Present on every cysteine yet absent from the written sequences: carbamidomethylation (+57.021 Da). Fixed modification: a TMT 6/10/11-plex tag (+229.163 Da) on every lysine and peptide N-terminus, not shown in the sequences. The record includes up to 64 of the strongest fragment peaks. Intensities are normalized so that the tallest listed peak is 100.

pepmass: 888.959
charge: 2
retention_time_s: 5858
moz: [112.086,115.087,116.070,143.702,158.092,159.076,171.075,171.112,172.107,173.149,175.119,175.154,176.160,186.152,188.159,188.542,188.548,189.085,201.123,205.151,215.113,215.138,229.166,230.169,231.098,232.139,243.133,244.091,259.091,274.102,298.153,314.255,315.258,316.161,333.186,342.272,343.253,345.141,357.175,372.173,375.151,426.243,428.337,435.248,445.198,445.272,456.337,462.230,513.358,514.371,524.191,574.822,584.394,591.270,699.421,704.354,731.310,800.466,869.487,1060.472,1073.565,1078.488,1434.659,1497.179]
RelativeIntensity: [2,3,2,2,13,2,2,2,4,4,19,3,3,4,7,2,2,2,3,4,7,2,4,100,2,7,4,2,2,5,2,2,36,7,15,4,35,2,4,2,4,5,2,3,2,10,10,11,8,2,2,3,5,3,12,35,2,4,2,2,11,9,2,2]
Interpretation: ILGADTSADLEETGR 0.99
Modified residues: only the fixed ones | Molecular formula: C71[13C]4H126N19[15N]O29 | Share of listed intensity explained: 82% | Neutral mass: 1775.903 Da | Order not fixed by the main ion series: S7-D9
Annotation: 175.119 is y1, 232.139 is y2, 333.186 is y3, 462.230 is y4, 591.270 is y5, 704.354 is y6, 1078.488 is y10, 1434.659 is y14, 343.253 is b1, 456.337 is b2, 513.358 is b3, 584.394 is b4, 699.421 is b5, 800.466 is b6, 1073.565 is b9, 158.092 is y1-NH3, 215.113 is y2-NH3, 316.161 is y3-NH3, 445.198 is y4-NH3, 869.487 is b7-H2O, 315.258 is a1, 428.337 is a2, 159.076 is SA internal, 171.075 is TS-H2O internal, 171.112 is LG internal, 189.085 is TS internal, 215.138 is LE-CO internal, 231.098 is ET internal, 243.133 is LE internal, 244.091 is GAD internal, 259.091 is EE internal, 274.102 is SAD internal, 345.141 is GADT internal, 357.175 is LGAD internal, 372.173 is LEE internal, 375.151 is ADTS internal, 112.086 is imm(R-NH3), 230.169 is intact tag

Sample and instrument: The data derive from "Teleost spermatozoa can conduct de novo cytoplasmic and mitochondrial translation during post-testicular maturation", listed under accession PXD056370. The sample under study is from Sparus aurata. Protease: trypsin. The technique used to fragment the peptides was HCD.